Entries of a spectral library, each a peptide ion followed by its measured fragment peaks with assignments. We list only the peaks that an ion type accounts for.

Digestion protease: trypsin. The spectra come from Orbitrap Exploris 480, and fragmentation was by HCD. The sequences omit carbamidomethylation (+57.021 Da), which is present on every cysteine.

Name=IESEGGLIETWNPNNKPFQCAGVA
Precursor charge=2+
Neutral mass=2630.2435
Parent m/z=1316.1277
159.091,3.4 (imm. W)
215.139,5.6 (a2)
217.082,3.6 (internal-ES)
228.134,4.8 (y3-H2O)
232.075,3.9 (internal-CA)
243.133,13.0 (b2)
289.096,10.7 (internal-QC)
330.166,5.8 (b3)
341.218,3.6 (internal-GGLI)
357.176,6.9 (internal-EGGL)
373.187,7.3 (internal-PFQ)
388.164,9.1 (internal-CAGV)
454.239,17.8 (internal-PNNK)
477.211,4.5 (y5)
516.225,5.0 (b5)
545.256,5.5 (a6)
555.241,17.7 (b6-H2O)
573.251,21.6 (b6)
604.255,6.4 (internal-PFQCA)
605.266,5.7 (y6)
658.340,20.7 (a7)
661.276,6.1 (internal-PFQCAG)
668.324,25.6 (b7-H2O)
686.334,40.4 (b7)
698.364,4.4 (internal-PNNKPF)
771.425,4.8 (a8)
781.408,8.5 (b8-H2O)
799.418,16.9 (b8)
849.390,33.4 (y8)
910.450,6.1 (b9-H2O)
928.463,11.7 (b9)
940.470,5.7 (b17^2)
977.485,12.9 (y9)
1011.499,10.5 (b10-H2O)
1029.510,9.7 (b10)
1091.534,7.8 (y10)
1197.571,7.0 (b11-H2O)
1205.575,6.7 (y11)
1285.601,12.1 (y12-NH3)
1302.624,100.0 (y12)
1311.617,7.6 (b12-H2O)
1329.633,11.0 (b12)
1399.639,8.8 (y13-NH3)
1416.667,37.8 (y13)
1602.745,19.7 (y14)
1703.795,23.7 (y15)
1815.820,4.2 (y16-NH3)
1832.838,26.7 (y16)
1945.923,10.3 (y17)
$$$$
P(correct): 0.99

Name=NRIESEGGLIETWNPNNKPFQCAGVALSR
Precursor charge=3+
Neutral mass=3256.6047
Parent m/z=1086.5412
120.080,7.2 (imm. F)
159.091,18.7 (imm. W)
175.118,13.3 (y1)
212.102,6.7 (internal-NP)
228.133,6.0 (internal-GGL)
254.123,6.2 (b2-NH3)
326.144,8.0 (internal-NPN)
331.123,12.3 (internal-SEGG)
446.270,10.7 (y4)
454.239,12.7 (internal-PNNK)
513.271,4.9 (b4)
599.804,4.7 (b11^2)
602.360,7.5 (y6)
650.323,4.6 (b12^2)
729.349,5.7 (b6)
734.354,5.4 (b13-H2O^2)
821.410,13.3 (y15-NH3^2)
829.924,39.4 (y15^2)
833.425,14.1 (y8)
843.391,6.5 (b8)
886.941,8.6 (y16^2)
956.477,13.3 (b9)
961.487,5.7 (y9)
1018.493,9.1 (b18-NH3^2)
1030.509,9.5 (y18^2)
1069.580,7.8 (b10)
1080.528,13.5 (precursor-H2O^3)
1080.866,51.6 (precursor-NH3^3)
1095.020,6.7 (y19^2)
1108.547,7.6 (y10)
1198.596,13.1 (b11)
1204.579,7.3 (b21-NH3^2)
1205.607,100.0 (y11)
1265.122,7.8 (y23^2)
1299.639,9.9 (b12)
1329.633,19.2 (y24^2)
1485.729,9.3 (b13)
1544.771,6.0 (y14-NH3)
1599.778,45.9 (b14)
1658.835,11.5 (y15)
$$$$
P(correct): 0.99

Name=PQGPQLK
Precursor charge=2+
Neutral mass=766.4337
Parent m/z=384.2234
127.087,5.7 (internal-GP-CO)
129.102,40.0 (y1-H2O)
130.086,30.9 (y1-NH3)
147.113,41.2 (y1)
155.082,3.2 (internal-GP)
186.087,2.8 (internal-QG)
198.123,26.7 (a2)
209.092,2.7 (b2-NH3)
226.118,66.3 (b2)
242.186,3.4 (y2-H2O)
255.146,2.6 (a3)
260.197,21.1 (y2)
265.130,4.6 (b3-H2O)
266.113,6.0 (b3-NH3)
283.140,58.0 (b3)
335.696,1.9 (y6^2)
339.202,6.1 (internal-PQL)
370.244,1.5 (y3-H2O)
371.228,7.2 (y3-NH3)
375.710,22.0 (precursor-NH3^2)
380.193,6.7 (b4)
388.256,2.7 (y3)
396.223,13.0 (internal-GPQL)
411.196,4.5 (internal-QGPQ)
467.296,1.6 (y4-H2O)
480.259,2.9 (a5)
485.308,17.6 (y4)
491.224,8.1 (b5-NH3)
508.251,22.1 (b5)
525.304,2.4 (y5-NH3)
542.329,100.0 (y5)
593.340,9.7 (a6)
604.314,1.7 (b6-NH3)
621.336,5.2 (b6)
653.362,68.0 (y6-NH3)
670.388,37.7 (y6)
$$$$
P(correct): 0.99